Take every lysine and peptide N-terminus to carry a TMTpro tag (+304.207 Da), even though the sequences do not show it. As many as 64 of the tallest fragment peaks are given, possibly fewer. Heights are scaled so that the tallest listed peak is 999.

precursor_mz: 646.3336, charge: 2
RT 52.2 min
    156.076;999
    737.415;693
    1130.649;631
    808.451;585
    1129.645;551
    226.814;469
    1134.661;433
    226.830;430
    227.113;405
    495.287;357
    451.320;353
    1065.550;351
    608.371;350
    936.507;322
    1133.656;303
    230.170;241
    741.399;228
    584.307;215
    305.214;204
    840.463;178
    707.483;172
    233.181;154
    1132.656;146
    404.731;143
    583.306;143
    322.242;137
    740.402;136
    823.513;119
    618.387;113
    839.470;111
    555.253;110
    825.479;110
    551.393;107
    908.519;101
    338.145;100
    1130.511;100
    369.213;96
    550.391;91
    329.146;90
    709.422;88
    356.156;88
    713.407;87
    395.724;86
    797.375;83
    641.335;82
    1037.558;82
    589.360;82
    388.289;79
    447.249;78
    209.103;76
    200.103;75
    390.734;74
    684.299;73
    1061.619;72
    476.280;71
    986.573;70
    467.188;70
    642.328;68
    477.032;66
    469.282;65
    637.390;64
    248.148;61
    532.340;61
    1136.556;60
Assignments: y1 +H at 156.076 | y2 +A at 227.113 | y3 +E at 356.156 | y5 +AQ at 555.253 | y6 +E at 684.299 | y7 +L at 797.375 | b1 +W[+3.9949] at 495.287 | b2 +L at 608.371 | b3 +E at 737.415 | b4 +A at 808.451 | b5 +Q at 936.507 | b6 +E at 1065.550 | y2-18 at 209.103 | y3-18 at 338.145 | y4-17 at 467.188 | a3 at 709.422 | a5 at 908.519 | a6 at 1037.558 | int(EAQ) at 329.146 | tag ion at 305.214
Match: W[+3.9949]LEAQEAH
Reliability: high
PTMs: oxidation to kynurenine on W1
Calculated mass: 1290.6529 Da
Bonds covered: 7 of 7
Protein match: Thioredoxin reductase (trxB, Q6MQT7)
Protein's organism: Bdellovibrio bacteriovorus
Precursor neutral mass: 1290.653 Da
Order not shown by the fragments: none

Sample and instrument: Proteolysis was carried out with trypsin. Tandem mass spectra were obtained on Orbitrap Fusion Lumos.